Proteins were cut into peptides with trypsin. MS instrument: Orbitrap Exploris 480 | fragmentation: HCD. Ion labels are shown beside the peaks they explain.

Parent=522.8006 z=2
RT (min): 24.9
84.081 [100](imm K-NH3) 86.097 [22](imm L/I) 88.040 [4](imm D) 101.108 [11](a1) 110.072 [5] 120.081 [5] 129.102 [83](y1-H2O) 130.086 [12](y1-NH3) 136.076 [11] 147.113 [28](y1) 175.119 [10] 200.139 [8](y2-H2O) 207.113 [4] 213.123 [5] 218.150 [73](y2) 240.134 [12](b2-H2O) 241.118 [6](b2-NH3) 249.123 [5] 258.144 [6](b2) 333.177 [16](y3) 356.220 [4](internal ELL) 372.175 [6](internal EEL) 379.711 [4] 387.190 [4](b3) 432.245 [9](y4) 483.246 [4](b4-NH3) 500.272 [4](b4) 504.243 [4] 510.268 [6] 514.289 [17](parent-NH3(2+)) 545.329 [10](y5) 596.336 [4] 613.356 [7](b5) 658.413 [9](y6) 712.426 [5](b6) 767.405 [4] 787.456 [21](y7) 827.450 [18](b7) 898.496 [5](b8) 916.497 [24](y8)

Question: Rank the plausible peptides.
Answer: KEELLVDAK
How sure: secure, 99%

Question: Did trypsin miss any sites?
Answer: The chain stayed uncut after K1, which makes 1.